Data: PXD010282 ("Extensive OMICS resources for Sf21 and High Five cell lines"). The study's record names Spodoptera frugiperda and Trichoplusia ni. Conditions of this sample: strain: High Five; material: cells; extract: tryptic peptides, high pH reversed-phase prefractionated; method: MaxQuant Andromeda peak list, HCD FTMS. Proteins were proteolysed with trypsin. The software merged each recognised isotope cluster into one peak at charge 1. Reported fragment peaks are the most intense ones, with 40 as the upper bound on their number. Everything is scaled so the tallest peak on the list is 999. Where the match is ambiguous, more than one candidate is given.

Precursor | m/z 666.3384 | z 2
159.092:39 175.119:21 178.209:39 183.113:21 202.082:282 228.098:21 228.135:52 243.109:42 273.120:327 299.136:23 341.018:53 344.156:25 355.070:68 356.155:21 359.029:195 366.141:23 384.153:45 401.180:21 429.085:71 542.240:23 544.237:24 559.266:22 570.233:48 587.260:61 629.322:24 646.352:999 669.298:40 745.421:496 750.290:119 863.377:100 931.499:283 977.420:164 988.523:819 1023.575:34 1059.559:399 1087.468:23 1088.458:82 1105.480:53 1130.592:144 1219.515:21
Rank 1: SNAAGWVPTSVSR
Match probability: 0.99
Share of listed intensity explained: 76%
Bond coverage: 7 of 12
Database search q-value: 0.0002
Precursor neutral mass: 1330.662 Da
Residues the ladder does not order: S1-N2, P8-S12
Peak assignments: W immonium at 159.09, y1 at 175.12, b2 at 202.08, b3 at 273.12, b4 at 344.16, b5-NH3 at 384.15, b5 at 401.18, a6 at 559.27, b6-NH3 at 570.23, b6 at 587.26, y6-NH3 at 629.32, y6 at 646.35, b7-NH3 at 669.30, y7 at 745.42, y8 at 931.50, y9 at 988.52, y10 at 1059.56, y11 at 1130.59